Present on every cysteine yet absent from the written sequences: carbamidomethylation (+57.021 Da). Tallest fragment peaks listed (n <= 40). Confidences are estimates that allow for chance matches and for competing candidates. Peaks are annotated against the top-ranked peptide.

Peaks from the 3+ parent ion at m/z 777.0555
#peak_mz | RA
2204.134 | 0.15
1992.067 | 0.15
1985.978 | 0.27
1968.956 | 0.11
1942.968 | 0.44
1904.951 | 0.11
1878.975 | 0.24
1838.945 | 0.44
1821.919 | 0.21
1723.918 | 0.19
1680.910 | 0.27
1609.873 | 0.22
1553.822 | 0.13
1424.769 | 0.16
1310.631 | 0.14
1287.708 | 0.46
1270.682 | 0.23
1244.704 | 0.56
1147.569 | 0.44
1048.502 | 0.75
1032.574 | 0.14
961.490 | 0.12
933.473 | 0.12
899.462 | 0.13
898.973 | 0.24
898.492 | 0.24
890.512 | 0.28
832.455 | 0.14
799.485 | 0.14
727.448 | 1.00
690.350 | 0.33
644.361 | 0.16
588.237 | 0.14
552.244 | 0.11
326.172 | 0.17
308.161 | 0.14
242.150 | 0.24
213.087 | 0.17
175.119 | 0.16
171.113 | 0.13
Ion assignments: 175.119 y1 | 727.448 y6 | 890.512 y7 | 1287.708 y10 | 644.361 y10(2+) | 1424.769 y11 | 1553.822 y12 | 1723.918 y14 | 1838.945 y15 | 1985.978 y16 | 1270.682 y10-NH3 | 1821.919 y15-NH3 | 1968.956 y16-NH3 | 213.087 b2-H2O | 326.172 b3-H2O | 588.237 b5-H2O | 171.113 int AV | 242.150 int QL
Peptide candidates:
- ETLM[+15.9949]DAVEHPEK[+43.0058]YPQLTIR | 85%
Modified residues: oxidation on M4 and carbamylation on K12
Mass error: +1.1 ppm
Explained intensity: 47%
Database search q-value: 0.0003
From protein: Autonomous glycyl radical cofactor (grcA, A0A7H8UED2)
Location: 81-99
Organism: Enterobacter cloacae
Measured neutral mass: 2328.145 Da

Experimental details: Origin (species): Enterobacter cloacae. Recorded for this sample: strain: ATCC 23355; material: cell lysate; extract: streptavidin enrichment of click-labelled proteins. Proteins were proteolysed with trypsin. Run on Q Exactive Plus. Where isotope peaks gave a fragment's charge, it was converted to its singly charged m/z.